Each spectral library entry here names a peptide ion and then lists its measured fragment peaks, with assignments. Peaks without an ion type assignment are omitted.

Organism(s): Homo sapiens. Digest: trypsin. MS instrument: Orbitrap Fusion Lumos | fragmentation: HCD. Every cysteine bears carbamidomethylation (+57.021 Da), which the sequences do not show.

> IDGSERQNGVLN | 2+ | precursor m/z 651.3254
133.061 / 549 y1
201.124 / 99 a2
229.119 / 321 b2
246.146 / 520 y2
470.220 / 49 b9-H2O(2+)
479.226 / 168 b9(2+)
786.377 / 60 b7
900.420 / 103 b8
940.417 / 45 b9-NH3
957.443 / 323 b9
1028.517 / 345 a10
1038.498 / 73 b10-H2O
1039.489 / 103 b10-NH3
1056.512 / 999 b10
1073.539 / 127 y10
1141.599 / 91 a11
1169.595 / 157 b11
1171.543 / 58 y11-NH3
1188.562 / 94 y11
Estimated confidence: secure, 99%

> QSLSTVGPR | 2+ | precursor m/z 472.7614
84.045 / 82 Q-NH3 immonium
86.097 / 999 L/I immonium
101.071 / 91 a1
175.119 / 154 y1
188.103 / 61 a2
198.087 / 193 b2-H2O
216.098 / 89 b2
311.172 / 103 b3-H2O
329.182 / 67 b3
463.757 / 432 precursor-H2O(2+)
529.310 / 293 y5
729.425 / 291 y7
816.457 / 101 y8
Estimated confidence: secure, 99%

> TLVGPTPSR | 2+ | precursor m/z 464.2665
86.097 / 90 L/I immonium
129.103 / 38 VG-CO internal
155.082 / 16 GP internal
157.098 / 26 VG internal
171.113 / 25 PT-CO internal
175.119 / 35 y1
187.145 / 999 a2
199.108 / 25 PT internal
215.140 / 560 b2
221.625 / 37 y4-H2O(2+)
279.156 / 142 y5(2+)
298.662 / 23 y6-H2O(2+)
307.667 / 23 y6(2+)
314.208 / 26 b3
342.178 / 59 y3-NH3
359.205 / 107 y3
460.253 / 29 y4
539.295 / 24 y5-H2O
557.305 / 244 y5
596.316 / 26 y6-H2O
597.302 / 32 y6-NH3
614.327 / 786 y6
696.371 / 21 y7-NH3
713.396 / 681 y7
Estimated confidence: secure, 99%

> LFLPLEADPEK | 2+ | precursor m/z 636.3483
120.080 / 295 F immonium
129.102 / 117 y1-H2O
147.112 / 76 y1
183.149 / 99 LP-CO internal
211.144 / 85 LP internal
233.164 / 633 a2
261.159 / 785 b2
373.208 / 357 y3
374.244 / 48 b3
449.728 / 268 y8(2+)
506.270 / 100 y9(2+)
526.250 / 265 PLEAD internal
559.266 / 49 y5
566.366 / 68 b5-H2O
688.315 / 129 y6
801.396 / 107 y7
898.449 / 999 y8
1011.534 / 193 y9
1158.596 / 36 y10
Estimated confidence: secure, 99%

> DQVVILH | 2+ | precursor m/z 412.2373
72.081 / 218 V immonium
84.045 / 76 Q-NH3 immonium
86.097 / 606 L/I immonium
88.040 / 244 a1
110.072 / 242 H immonium
156.077 / 999 y1
185.165 / 63 VI-CO internal
199.144 / 144 VV internal
213.160 / 76 VI internal
226.082 / 86 b2-H2O
227.066 / 176 b2-NH3
244.093 / 522 b2
251.151 / 87 y2-H2O
269.161 / 519 y2
312.228 / 170 VVI internal
382.245 / 191 y3
481.314 / 185 y4
580.382 / 102 y5
Estimated confidence: secure, 99%